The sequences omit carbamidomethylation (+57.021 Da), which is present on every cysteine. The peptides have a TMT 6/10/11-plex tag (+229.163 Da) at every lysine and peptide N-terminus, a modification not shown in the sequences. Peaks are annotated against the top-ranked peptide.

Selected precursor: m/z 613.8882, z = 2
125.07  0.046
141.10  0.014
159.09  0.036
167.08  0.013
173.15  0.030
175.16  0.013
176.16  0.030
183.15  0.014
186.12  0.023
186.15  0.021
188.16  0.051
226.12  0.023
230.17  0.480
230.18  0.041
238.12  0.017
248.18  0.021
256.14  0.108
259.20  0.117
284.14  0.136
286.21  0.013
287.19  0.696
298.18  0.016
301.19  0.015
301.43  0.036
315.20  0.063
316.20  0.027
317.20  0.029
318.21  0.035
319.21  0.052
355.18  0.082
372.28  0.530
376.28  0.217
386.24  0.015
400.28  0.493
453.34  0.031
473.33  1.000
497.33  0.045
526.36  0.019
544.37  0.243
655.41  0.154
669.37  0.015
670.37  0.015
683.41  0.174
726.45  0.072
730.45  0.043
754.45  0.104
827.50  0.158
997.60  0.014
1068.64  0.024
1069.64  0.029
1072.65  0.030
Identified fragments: 159.09 [imm(W)]; 230.17 [intact tag]; 256.14 [internal-PW-CO]; 259.20 [a1]; 284.14 [internal-PW]; 287.19 [b1]; 355.18 [internal-PWA]; 372.28 [a2]; 376.28 [y1]; 400.28 [b2]; 473.33 [y2]; 497.33 [b3]; 526.36 [y3-H2O]; 544.37 [y3]; 655.41 [a4]; 683.41 [b4]; 726.45 [a5]; 730.45 [y4]; 754.45 [b5]; 827.50 [y5]
Best match: GLPWAPK (0.99)
Modifications: only the fixed ones
Formula: C54[13C]8H97N11[15N]2O12
Error: +2.4 ppm
Intensity explained: 86%
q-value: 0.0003
Order not shown by the fragments: none

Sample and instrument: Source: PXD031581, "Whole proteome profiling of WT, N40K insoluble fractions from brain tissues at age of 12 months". The material is from Mus musculus. Proteins were cut into peptides with trypsin. MS2 spectra: HCD, acquired on Q Exactive HF.